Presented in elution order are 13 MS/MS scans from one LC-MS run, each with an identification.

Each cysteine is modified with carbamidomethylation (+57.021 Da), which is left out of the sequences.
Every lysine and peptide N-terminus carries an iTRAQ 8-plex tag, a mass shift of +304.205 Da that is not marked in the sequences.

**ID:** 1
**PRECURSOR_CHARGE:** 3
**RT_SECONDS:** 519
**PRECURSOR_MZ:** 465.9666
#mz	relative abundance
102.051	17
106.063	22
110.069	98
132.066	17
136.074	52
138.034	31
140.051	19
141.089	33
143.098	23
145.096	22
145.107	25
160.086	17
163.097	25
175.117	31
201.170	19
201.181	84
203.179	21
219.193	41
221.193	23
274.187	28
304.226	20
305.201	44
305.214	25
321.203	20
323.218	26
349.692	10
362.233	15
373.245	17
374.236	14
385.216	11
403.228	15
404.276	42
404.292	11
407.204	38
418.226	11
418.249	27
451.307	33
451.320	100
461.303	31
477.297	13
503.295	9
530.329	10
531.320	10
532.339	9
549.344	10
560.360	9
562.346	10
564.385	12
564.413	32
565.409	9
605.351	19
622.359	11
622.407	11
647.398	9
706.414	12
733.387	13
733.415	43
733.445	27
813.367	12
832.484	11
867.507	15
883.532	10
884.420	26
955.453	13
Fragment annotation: y1 +K (451.320), y2 +I (564.413), b1 +V (404.276), b2 +G (461.303), b4 +SG (605.351), b5 +Q (733.415), b6 +V (832.484), y2-NH3++ (274.187), b3-H2O (530.329), cleaved tag (305.214)
Top candidate: VGSGQVIK
Certainty: 99%
Next best: n/a

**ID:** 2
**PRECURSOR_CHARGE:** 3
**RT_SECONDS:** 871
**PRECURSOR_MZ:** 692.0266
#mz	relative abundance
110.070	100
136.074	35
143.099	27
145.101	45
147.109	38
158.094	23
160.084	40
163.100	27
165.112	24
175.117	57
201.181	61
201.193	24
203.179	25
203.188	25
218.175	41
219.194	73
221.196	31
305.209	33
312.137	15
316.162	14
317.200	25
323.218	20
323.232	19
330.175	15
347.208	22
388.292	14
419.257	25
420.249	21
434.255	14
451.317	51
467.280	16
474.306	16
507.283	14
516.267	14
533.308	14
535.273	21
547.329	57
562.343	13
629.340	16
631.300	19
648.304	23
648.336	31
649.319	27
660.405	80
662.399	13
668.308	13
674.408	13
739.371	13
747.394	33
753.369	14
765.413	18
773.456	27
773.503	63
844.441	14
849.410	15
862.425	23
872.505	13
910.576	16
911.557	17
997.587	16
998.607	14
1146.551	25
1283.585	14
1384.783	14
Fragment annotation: y1 +R (175.117), y3 +AT (347.208), y5 +TV (547.329), y6 +L (660.405), y7 +L (773.503), y9 +SH (997.587), b1 +N (419.257), b2 +N (533.308), b3 +D (648.336), b4 +V (747.394), b5 +D (862.425), y1-NH3 (158.094), y3-NH3 (330.175), b2-NH3 (516.267), b3-NH3 (631.300), b8-H2O (1146.551), b9-H2O (1283.585), Imm-H (110.070)
Top candidate: NNDVDQSSHLLTVATR
Certainty: 99%
Next best: n/a

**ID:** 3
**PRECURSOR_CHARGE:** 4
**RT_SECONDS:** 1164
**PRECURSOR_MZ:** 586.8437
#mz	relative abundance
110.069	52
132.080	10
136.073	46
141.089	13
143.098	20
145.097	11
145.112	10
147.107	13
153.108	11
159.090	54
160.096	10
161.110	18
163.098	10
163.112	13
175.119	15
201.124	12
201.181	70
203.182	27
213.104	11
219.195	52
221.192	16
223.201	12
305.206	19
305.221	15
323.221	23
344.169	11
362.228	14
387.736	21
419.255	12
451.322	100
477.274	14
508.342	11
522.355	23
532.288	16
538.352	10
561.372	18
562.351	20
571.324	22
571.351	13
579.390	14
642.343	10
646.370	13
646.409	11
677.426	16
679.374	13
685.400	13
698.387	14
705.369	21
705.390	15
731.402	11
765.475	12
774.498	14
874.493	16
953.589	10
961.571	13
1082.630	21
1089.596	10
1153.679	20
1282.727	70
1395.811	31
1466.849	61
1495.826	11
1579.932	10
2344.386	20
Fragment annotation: y1 +K (451.322), y2 +Q (579.390), b3 +KSE (953.589), b4 +E (1082.630), b5 +A (1153.679), b6 +E (1282.727), b7 +I (1395.811), b8 +A (1466.849), b9 +I (1579.932), y2-H2O (561.372), y2-NH3 (562.351), b10-H2O++ (874.493), parent (2344.386)
Top candidate: KSEEAEIAIWQK
Certainty: 99%
Next best: n/a

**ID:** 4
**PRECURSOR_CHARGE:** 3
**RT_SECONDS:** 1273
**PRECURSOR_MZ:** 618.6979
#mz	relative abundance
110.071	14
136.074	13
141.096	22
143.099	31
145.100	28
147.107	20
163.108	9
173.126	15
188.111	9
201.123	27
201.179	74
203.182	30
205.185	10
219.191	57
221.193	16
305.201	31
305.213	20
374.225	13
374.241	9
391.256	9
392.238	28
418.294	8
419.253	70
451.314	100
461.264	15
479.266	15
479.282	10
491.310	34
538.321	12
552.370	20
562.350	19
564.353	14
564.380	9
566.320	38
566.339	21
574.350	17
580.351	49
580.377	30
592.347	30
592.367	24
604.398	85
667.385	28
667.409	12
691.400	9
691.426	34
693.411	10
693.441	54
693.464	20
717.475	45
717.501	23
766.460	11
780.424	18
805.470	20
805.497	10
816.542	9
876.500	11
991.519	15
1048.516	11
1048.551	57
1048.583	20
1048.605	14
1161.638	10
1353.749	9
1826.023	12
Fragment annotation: y1 +K (451.314), y2 +E (580.351), y3 +I (693.441), b1 +S (392.238), b2 +S (479.282), b3 +L (592.367), b4 +V (691.426), b5 +N (805.470), b6 +A (876.500), b7 +D (991.519), b8 +G (1048.551), b9 +I (1161.638), y2-H2O (562.350), b2-H2O (461.264), b3-H2O (574.350), a3 (564.353), cleaved tag (305.213)
Top candidate: SSLVNADGIIEK
Certainty: 99%
Next best: n/a
Looks chimeric with: SVLIVSGEVDTK/3 at m/z 619.03, with b2 (491.310), y3 (667.385), b4 (717.475), y4 (766.460), b5 (816.542)

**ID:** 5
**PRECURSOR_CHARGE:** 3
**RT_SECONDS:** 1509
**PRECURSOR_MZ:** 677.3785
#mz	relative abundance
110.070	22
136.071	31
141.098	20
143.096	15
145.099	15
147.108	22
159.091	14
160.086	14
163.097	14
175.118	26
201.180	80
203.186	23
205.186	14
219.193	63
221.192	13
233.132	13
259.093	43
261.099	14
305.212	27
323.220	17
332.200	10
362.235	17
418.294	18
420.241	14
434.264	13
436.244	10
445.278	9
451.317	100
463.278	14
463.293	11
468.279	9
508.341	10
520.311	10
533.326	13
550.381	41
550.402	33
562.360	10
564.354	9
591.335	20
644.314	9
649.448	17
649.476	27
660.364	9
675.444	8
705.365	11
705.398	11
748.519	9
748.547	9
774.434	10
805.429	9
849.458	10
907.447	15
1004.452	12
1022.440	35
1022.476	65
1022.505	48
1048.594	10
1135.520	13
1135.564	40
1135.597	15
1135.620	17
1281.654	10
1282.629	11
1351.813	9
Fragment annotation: y1 +K (451.317), y2 +V (550.381), y3 +V (649.448), y4 +V (748.519), y7++ +DLF (562.360), b1 +G (362.235), b2 +T (463.278), b3 +Q (591.335), b6 +NSD (907.447), b7 +D (1022.476), b8 +L (1135.564), b9 +F (1282.629), b2-H2O (445.278), b7-H2O (1004.452), cleaved tag (305.212)
Top candidate: GTQNSDDLFVVVK
Certainty: 99%
Next best: n/a

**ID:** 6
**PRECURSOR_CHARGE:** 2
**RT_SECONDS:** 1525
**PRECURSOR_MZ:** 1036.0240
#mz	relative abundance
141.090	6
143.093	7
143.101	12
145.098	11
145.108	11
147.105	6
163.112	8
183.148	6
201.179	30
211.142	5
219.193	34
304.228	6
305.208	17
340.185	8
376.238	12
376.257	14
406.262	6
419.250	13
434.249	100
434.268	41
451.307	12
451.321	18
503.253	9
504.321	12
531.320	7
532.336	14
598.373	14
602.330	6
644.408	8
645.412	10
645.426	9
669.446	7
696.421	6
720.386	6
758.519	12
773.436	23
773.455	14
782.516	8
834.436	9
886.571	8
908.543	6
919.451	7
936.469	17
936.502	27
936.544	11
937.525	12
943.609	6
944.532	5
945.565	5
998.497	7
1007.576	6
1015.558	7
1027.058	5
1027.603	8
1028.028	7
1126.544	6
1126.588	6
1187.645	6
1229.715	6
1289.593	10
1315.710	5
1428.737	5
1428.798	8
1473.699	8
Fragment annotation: y1 +K (451.321), y4 +LAF (782.516), y5 +Y (945.565), b1 +A (376.257), b2 +Q (504.321), b4 +SE (720.386), b5 +N (834.436), b7 +YE (1126.544), b8 +Y (1289.593), b10 +LA (1473.699), parent-H2O++ (1027.058)
Top candidate: AQSENYEYLAFK
Certainty: 90%
Next best: n/a

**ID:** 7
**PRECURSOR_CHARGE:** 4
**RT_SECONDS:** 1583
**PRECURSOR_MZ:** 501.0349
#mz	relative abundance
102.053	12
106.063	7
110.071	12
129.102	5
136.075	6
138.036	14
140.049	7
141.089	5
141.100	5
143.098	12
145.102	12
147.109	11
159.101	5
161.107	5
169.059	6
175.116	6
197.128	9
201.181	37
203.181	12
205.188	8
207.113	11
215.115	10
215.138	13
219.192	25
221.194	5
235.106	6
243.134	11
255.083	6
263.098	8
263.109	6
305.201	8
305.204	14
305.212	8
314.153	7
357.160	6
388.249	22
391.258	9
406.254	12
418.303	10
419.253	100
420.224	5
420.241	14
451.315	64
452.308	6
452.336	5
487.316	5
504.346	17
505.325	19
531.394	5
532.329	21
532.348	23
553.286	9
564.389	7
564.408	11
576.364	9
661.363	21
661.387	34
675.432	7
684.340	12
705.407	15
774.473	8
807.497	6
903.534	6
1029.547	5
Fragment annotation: y1 +K (451.315), y2 +I (564.408), y4 +DQ (807.497), b1 +N (419.253), b2 +I (532.348), b3 +E (661.387), b4 +L (774.473), y3-NH3 (675.432), b7-H2O (1029.547), a1 (391.258), a2 (504.346)
Top candidate: NIELEGSFDQIK
Certainty: 99%
Next best: n/a

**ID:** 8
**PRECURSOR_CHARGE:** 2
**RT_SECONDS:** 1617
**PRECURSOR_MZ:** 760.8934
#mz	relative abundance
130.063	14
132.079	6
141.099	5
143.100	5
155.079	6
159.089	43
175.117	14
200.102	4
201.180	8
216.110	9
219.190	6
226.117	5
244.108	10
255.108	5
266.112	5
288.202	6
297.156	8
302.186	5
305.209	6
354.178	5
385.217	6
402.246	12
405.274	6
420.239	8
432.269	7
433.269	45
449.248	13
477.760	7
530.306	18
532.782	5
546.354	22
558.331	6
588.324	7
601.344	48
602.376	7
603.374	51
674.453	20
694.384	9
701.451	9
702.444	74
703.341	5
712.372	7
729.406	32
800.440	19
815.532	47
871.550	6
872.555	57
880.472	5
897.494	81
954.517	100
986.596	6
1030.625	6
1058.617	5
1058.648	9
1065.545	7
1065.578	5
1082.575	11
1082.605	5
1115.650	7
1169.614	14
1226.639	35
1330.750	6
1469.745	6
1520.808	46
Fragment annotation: y1 +R (175.117), y3 +VQ (402.246), y4 +W (588.324), y5 +D (703.341), b1 +D (420.239), y3-NH3 (385.217), b5-H2O (800.440), Imm-W (159.089), cleaved tag (305.209)
Top candidate: DLLGDDWVQR
Certainty: 90%
Next best: n/a

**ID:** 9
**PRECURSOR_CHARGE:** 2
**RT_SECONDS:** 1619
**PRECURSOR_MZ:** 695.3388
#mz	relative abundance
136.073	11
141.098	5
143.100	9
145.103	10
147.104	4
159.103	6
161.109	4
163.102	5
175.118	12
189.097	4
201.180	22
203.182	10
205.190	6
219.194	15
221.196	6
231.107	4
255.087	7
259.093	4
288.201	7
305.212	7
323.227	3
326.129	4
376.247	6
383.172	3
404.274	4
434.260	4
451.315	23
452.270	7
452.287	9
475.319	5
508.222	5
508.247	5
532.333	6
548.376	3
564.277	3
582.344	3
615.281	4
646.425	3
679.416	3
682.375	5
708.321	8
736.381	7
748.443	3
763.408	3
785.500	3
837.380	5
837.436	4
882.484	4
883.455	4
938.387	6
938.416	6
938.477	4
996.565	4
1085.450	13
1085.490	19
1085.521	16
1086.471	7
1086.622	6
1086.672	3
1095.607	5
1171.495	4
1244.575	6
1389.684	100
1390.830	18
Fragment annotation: y1 +R (175.118), y4 +AMM (508.247), y6 +AE (708.321), y7 +E (837.380), y8 +T (938.416), b1 +F (452.287), b3 +TE (682.375), parent (1389.684), cleaved tag (305.212)
Top candidate: FTEAEAMMR
Certainty: 90%
Next best: n/a

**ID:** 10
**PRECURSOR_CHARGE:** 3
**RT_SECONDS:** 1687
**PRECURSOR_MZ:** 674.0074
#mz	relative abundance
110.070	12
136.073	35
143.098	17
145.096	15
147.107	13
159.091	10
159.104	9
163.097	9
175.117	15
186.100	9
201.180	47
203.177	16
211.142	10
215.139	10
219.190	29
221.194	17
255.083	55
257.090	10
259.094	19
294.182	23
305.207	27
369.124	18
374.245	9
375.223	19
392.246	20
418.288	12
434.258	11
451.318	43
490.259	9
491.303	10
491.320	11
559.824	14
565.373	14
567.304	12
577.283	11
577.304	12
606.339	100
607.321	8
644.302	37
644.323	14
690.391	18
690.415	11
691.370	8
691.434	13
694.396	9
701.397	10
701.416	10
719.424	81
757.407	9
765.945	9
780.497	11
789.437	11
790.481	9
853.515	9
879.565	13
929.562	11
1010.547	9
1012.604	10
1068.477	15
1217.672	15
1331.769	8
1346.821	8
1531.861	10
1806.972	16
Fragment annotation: y1 +R (175.117), y4 +DSI (490.259), y5 +S (577.304), y6 +L (690.391), y7 +V (789.437), b2 +FD (567.304), b9 (1068.477), Imm-Y (136.073)
Top candidate: FDGGSDGAGYVLSDSIR
Certainty: 90%
Next best: n/a

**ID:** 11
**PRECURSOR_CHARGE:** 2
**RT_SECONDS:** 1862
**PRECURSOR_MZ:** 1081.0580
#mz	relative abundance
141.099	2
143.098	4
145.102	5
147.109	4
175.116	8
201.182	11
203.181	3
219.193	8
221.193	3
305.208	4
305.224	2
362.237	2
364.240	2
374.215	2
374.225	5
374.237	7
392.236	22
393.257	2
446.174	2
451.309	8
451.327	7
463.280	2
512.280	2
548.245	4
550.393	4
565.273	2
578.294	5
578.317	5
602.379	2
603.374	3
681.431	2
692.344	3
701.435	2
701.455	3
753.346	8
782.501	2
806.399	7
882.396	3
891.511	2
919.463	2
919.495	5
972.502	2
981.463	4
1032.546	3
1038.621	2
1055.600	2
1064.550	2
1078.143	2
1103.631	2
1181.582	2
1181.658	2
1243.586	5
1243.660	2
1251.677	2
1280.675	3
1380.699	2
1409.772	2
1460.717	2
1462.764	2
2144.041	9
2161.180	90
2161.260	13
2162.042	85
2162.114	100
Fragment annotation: y1 +K (451.327), y2 +V (550.393), y3 +M (681.431), y10 (1460.717), b3 +SPI (602.379), b4 +V (701.455), b7 +SDE (1032.546), b11-H2O (1462.764), parent (2161.180)
Top candidate: SPIVSDEAFETMVK
Certainty: 90%
Next best: n/a

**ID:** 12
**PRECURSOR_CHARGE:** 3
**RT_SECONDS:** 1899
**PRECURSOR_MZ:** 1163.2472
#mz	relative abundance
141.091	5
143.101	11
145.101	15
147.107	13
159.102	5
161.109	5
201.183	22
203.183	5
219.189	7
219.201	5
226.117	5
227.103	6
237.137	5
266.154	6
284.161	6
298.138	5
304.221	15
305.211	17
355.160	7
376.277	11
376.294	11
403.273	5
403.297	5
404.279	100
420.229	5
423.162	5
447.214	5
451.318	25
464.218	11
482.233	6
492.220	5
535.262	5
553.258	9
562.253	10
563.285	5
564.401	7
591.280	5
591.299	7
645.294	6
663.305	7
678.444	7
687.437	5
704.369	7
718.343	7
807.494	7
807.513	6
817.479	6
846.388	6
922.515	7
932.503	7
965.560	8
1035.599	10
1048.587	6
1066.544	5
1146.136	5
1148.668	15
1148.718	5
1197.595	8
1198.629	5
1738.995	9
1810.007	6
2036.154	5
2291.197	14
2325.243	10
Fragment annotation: y1 +K (451.318), y2 +I (564.401), y3 +N (678.444), y4 +E (807.494), y5 +D (922.515), y6 +L (1035.599), y7 +I (1148.668), y12 (1738.995), y13 +A (1810.007), y18 (2291.197), b1 +V (404.279), b4 +PSV (687.437), b8 (1197.595), int(PSV) (284.161), int(PEA) (298.138), int(PQE) (355.160), int(PQEH) (492.220), int(PTGPEA) (553.258), int(PSVYD) (562.253), int(PQEHVI) (704.369), cleaved tag (305.211)
Top candidate: VPSVYDTMPTGPEAPQEHVILDENIK
Certainty: 90%
Next best: n/a

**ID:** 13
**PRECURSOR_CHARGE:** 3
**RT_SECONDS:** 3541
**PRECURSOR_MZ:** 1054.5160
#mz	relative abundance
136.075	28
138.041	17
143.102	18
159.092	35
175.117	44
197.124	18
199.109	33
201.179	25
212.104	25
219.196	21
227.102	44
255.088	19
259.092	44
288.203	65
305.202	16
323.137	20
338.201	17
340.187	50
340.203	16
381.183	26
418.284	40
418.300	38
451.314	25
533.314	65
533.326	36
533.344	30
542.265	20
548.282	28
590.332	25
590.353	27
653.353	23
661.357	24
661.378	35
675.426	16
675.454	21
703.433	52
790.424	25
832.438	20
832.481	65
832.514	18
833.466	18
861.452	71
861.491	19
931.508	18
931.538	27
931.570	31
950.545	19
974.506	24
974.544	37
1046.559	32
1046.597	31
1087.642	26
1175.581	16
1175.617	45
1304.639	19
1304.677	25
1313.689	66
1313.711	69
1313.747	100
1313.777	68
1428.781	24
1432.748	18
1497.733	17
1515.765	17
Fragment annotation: y1 +R (175.117), y2 +I (288.203), y4 +ME (548.282), y5 +I (661.378), y6 +E (790.424), y7 +A (861.452), y8 +L (974.544), y11 +PEL (1313.711), y13 +SD (1515.765), b1 +L (418.300), b2 +D (533.326), b3 +G (590.353), b4 +L (703.433), b5 +E (832.481), b6 +V (931.538), b7 +D (1046.559), b8 +E (1175.617), b9 +E (1304.639), y13-H2O (1497.733), int(PEL) (340.187), int(PELLAE) (653.353)
Top candidate: LDGLEVDEEQTISDPELLAEIMEIR
Certainty: 99%
Next best: n/a

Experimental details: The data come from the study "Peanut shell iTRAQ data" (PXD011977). Sample from Arachis hypogaea. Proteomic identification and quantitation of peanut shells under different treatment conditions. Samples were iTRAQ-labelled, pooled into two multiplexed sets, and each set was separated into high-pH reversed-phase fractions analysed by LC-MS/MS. The sample: run type: fraction series; material: shell; extract: high-pH reversed-phase peptide fraction; itraq channels: mixed treatment conditions. Proteins were cut into peptides with trypsin. Mass spectrometer: TripleTOF 5600.